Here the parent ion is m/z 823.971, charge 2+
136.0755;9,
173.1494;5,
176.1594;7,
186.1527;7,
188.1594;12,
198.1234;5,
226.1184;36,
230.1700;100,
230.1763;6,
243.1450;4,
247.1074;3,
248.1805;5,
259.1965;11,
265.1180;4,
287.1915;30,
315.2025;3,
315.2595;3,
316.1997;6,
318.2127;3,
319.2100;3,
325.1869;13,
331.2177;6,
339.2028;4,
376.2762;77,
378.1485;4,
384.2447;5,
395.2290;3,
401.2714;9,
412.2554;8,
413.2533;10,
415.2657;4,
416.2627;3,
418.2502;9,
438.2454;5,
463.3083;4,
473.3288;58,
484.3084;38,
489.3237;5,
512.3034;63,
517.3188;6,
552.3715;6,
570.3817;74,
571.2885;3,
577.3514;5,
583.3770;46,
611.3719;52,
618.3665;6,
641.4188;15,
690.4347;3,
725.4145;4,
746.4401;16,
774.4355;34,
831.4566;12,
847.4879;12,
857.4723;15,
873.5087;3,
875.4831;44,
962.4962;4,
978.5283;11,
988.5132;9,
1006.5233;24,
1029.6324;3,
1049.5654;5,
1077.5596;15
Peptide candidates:
  (+229.16)-GPQVYTMAPPK(+229.16) - confident
PTMs: a TMT 6/10/11-plex tag on the N-terminus and a TMT 6/10/11-plex tag on K11; Calculated monoisotopic mass: 1645.9267 Da; Cleavages seen: 10 of 10; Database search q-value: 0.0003; Residues whose order the peaks leave open: none
Assignments: y1 at 376.2762; y2 at 473.3288; y3 at 570.3817; y4 at 641.4188; y6 at 873.5087; b1 at 287.1915; b2 at 384.2447; b3 at 512.3034; b4 at 611.3719; b5 at 774.4355; b6 at 875.4831; b7 at 1006.5233; b8 at 1077.5596; y3-H2O at 552.3715; b6-H2O at 857.4723; b7-H2O at 988.5132; a1 at 259.1965; a3 at 484.3084; a4 at 583.3770; a5 at 746.4401; a6 at 847.4879; a7 at 978.5283; a8 at 1049.5654; PQ-CO internal at 198.1234; PQ internal at 226.1184; YT-H2O internal at 247.1074; YT internal at 265.1180; PQV internal at 325.1869; imm(Y) at 136.0755; intact tag at 230.1700

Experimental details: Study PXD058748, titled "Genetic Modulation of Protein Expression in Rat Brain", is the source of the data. This one is from Rattus norvegicus. Sample conditions: material: whole brain. Enzyme: trypsin. For these measurements the instrument was Orbitrap Fusion and fragmentation was done by HCD.